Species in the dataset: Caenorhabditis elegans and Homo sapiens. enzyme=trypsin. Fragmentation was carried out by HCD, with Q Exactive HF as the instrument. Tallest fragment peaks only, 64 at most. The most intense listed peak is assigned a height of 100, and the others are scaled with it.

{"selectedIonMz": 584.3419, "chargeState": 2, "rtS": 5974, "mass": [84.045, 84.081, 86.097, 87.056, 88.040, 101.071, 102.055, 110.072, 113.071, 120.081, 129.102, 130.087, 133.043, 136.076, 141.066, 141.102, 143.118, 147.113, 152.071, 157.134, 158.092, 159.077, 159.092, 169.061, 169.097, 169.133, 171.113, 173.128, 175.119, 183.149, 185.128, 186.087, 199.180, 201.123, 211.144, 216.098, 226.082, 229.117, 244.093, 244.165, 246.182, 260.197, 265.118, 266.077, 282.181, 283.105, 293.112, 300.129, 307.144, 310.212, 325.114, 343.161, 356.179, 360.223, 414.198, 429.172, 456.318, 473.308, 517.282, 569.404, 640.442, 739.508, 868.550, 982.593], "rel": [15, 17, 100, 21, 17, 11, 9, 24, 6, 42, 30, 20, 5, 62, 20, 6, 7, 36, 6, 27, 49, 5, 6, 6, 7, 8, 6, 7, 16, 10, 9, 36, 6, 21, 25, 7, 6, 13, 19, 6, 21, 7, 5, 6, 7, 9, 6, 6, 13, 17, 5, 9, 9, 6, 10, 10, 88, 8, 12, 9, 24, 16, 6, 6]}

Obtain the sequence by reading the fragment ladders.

For precursor m/z 584.3419 and charge 2+: neutral mass 1166.669 Da.

Reading the y ions from the C-terminus, with water plus a proton (19.018) as the start:
y1 147.113: +128.095 = K
y2 246.182: +99.069 = V
y4 456.318: +210.136 = a gap, perhaps L/I + P
y5 569.404: +113.086 = L/I
y6 640.442: +71.038 = A
y7 739.508: +99.066 = V
y8 868.550: +129.042 = E
y9 982.593: +114.043 = N
From the last y ion up to MH+: 185.08 = a gap, perhaps A + N, or G + Q

Take a proton (1.007) as the start and read the b series from the N-terminus:
b2 186.087: +185.080 = a gap, perhaps A + N, or G + Q
b3 300.129: +114.042 = N
b4 429.172: +129.043 = E

Sequence with mass gaps: <gap 185.080>NEVAL<gap 210.136>VK. I and L are not distinguished.

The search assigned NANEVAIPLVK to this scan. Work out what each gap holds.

The gap of 185.080 is NA, calculated 185.080.
The gap of 210.136 is PL, calculated 210.137.
The peptide's calculated mass is 1166.666 Da.

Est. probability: 99%
Marked peaks:
| m/z | ion |
|---|---|
| 86.097 | immonium L/I |
| 456.318 | y4 |
| 158.092 | a2 |
| 186.087 | b2 |
| 147.113 | y1 |
| 129.102 | y1-H2O |
| 157.134 | AI-CO internal |
| 211.144 | IP internal |
| 640.442 | y6 |
| 87.056 | a1 |
| 201.123 | EV-CO internal |
| 246.182 | y2 |
| 130.087 | y1-NH3 |
| 244.093 | NE internal |
| 310.212 | PLV internal |
| 84.081 | immonium K-NH3 |
| 739.508 | y7 |
| 84.045 | immonium E-H2O |
| 229.117 | EV internal |
| 183.149 | IP-CO internal |
| 414.198 | ANEV internal |
| 429.172 | b4 |
| 185.128 | AI internal |
| 102.055 | immonium E |
| 283.105 | b3-NH3 |
| 569.404 | y5 |
| 343.161 | NEV internal |
| 216.098 | NE-CO internal |
| 143.118 | VA-CO internal |
| 282.181 | AIP internal |
| 169.061 | b2-NH3 |
| 171.113 | VA internal |
| 300.129 | b3 |
| 982.593 | y9 |
| 868.550 | y8 |
| 226.082 | NE-H2O internal |